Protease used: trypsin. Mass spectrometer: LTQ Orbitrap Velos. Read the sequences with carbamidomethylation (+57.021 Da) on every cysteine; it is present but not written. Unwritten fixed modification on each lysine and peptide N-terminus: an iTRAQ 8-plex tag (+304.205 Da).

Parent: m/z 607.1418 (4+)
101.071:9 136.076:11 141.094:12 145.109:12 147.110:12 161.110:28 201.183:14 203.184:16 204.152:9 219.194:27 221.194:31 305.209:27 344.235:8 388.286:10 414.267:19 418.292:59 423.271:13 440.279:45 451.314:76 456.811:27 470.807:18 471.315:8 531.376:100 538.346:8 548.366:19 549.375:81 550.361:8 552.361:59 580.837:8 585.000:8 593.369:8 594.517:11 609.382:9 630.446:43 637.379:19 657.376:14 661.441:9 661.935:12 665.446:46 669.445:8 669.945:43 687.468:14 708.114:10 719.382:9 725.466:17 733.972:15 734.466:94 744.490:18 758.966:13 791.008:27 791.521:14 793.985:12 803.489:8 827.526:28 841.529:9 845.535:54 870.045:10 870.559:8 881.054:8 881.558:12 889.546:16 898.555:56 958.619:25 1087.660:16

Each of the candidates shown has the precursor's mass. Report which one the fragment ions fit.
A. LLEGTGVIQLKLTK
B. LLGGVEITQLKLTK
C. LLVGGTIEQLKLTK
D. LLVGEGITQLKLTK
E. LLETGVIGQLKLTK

C, namely LLVGGTIEQLKLTK. The matched b and y ions number 9 for A, 11 for B, 19 for C, 13 for D and 9 for E.

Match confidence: 0.99
Peak identities: 101.071 (imm Q) | 305.209 (tag ion) | 418.292 (b1+) | 451.314 (y1+) | 531.376 (b2+) | 549.375 (y4++) | 552.361 (y2+) | 630.446 (b3+) | 661.441 (y6-NH3++) | 665.446 (y3+) | 669.945 (y6++) | 687.468 (b4+) | 725.466 (y7-H2O++) | 734.466 (y7++) | 744.490 (b5+) | 791.008 (y8++) | 803.489 (EQLK internal) | 827.526 (b6-H2O+) | 841.529 (y9++) | 845.535 (b6+) | 870.045 (y10++) | 881.054 (b11++) | 881.558 (b11++ 13C) | 889.546 (y11-H2O++) | 898.555 (y11++) | 958.619 (b7+) | 1087.660 (b8+)